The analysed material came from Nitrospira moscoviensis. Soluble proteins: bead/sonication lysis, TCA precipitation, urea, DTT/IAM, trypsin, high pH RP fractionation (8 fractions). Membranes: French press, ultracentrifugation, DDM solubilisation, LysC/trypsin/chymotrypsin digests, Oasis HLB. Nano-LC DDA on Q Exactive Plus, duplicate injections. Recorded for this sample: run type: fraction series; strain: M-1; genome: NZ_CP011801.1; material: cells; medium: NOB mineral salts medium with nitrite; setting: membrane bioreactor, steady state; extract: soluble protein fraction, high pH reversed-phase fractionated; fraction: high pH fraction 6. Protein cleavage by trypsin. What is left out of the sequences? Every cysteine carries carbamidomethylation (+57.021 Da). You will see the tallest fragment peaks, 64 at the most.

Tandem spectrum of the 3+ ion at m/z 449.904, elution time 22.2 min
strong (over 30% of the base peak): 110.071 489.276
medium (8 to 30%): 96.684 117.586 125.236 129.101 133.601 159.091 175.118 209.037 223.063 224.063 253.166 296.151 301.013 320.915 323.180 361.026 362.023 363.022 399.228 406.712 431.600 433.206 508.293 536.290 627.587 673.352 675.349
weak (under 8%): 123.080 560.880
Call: LREHHWNISR
Confidence: confident
Other candidates: none
PTMs: none
Calculated mass: 1346.6956 Da
Explained intensity: 55%
From protein: Nitrogen assimilation regulatory protein NtrX (ntrX, A0A0K2G9K9)
Location: 428-437
Neutral mass: 1346.690 Da
Order not fixed by the main ion series: L1-E3, N7-S9
Annotated peaks: H immonium = 110.071; W immonium = 159.091; y1 = 175.118; b2-NH3 = 253.166; b3 = 399.228; y6++ = 406.712; y4 = 489.276; a4 = 508.293; b4 = 536.290; b5 = 673.352; y5 = 675.349